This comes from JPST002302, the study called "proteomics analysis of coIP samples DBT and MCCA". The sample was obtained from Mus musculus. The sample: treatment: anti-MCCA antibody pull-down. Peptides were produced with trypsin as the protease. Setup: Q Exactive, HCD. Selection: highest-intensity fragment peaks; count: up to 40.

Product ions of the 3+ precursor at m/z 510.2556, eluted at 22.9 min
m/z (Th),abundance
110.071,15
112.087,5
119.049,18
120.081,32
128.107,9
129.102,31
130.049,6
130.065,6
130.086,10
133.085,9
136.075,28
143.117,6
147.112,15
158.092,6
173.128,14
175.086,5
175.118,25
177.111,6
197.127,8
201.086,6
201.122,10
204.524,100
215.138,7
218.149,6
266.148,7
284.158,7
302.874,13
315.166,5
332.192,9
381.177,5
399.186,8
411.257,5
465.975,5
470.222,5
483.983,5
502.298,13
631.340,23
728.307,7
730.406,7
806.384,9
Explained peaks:
y1-H2O	129.102
y6	631.340
y1	147.112
y5	502.298
y2-NH3	201.122
y1-NH3	130.086
y3	332.192
a1	128.107
b3	399.186
b2	284.158
b2-H2O	266.148
b6	728.307
y7	730.406
y2	218.149
b4	470.222
y3-NH3	315.166
b3-H2O	381.177
Hits:
1) [+42.0106]-LQDAEEAVEAVNAK (prob. 85%)
Modifications: acetylation on the N-terminus
Chemical formula: C64H105N17O26
Error: +2.2 ppm
Matched intensity: 34%
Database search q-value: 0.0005
Observed mass: 1527.745 Da